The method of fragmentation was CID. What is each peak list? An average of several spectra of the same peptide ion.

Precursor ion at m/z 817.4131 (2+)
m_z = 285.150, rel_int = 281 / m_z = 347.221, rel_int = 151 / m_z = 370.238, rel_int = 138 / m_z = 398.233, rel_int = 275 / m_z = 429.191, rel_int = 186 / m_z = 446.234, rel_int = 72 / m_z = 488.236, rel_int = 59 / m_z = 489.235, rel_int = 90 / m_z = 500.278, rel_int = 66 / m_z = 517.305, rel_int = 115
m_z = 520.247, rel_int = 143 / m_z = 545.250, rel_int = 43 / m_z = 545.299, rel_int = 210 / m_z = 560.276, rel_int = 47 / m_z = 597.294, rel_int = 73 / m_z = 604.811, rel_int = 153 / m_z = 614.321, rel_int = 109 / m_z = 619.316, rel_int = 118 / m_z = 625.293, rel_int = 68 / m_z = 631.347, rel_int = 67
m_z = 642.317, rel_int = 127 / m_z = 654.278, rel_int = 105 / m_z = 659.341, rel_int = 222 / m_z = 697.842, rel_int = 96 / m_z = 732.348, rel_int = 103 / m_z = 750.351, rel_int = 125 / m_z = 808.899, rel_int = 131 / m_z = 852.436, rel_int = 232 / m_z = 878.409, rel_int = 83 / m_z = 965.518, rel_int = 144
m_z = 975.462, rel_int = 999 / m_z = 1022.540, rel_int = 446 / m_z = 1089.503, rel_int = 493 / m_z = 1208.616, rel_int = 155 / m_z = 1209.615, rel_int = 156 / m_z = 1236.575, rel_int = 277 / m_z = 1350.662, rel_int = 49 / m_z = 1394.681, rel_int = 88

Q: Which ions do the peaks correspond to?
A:
520.247,y4
619.316,y5 +V
750.351,y6 +M
878.409,y7 +Q
975.462,y8 +P
488.236,y8^2+
1089.503,y9 +N
545.250,y9^2+
1236.575,y10 +F
732.348,y12^2+ +NL
285.150,b3 +AVN
398.233,b4 +L
545.299,b5 +F
659.341,b6 +N
642.317,b6-NH3
370.238,a4
517.305,a5
631.347,a6
808.899,precursor-NH3^2+
489.235,int NLFN

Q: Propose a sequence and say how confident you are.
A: AVNLFNPQMVDMVR
Confidence in the match: confident, 99%
Not ruled out: none close